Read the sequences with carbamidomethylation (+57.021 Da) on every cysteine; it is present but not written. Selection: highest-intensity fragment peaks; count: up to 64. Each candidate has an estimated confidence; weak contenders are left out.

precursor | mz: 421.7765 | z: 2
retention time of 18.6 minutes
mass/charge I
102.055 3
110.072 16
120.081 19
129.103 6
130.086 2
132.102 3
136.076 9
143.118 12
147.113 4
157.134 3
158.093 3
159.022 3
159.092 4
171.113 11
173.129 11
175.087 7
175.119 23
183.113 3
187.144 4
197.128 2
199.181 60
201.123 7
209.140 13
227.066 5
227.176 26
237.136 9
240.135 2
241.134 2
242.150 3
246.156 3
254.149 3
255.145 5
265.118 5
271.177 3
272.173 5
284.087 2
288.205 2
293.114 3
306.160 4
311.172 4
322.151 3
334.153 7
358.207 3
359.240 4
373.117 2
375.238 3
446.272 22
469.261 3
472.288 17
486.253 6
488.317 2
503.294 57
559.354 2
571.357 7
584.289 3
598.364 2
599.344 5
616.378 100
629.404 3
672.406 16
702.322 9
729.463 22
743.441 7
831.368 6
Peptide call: ILIGASIR
Estimated probability: 99%
Formula: C38H71N11O10; Calculated monoisotopic mass: 841.5385 Da; Bonds covered: 7 of 7; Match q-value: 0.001; Organism: Vibrio cholerae; Residues the ladder does not order: none
Identified fragments: 143.118 int IG-CO; 158.093 y1-NH3; 171.113 int IG; 173.129 int SI-CO; 175.119 y1; 183.113 int SI-H2O; 199.181 a2; 201.123 int SI; 227.176 b2; 242.150 int IGA; 271.177 y2-NH3; 288.205 y2; 358.207 y3-NH3; 375.238 y3; 446.272 y4; 503.294 y5; 598.364 y6-H2O; 616.378 y6; 729.463 y7

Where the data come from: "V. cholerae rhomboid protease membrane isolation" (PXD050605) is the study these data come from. The sample comes from Vibrio cholerae O1 biovar El Tor str. N16961. Experimental condition: strain: N16961; material: membrane fraction; fraction: gel band 10. The protease used was trypsin. The mass spectrometer was Orbitrap Fusion Lumos.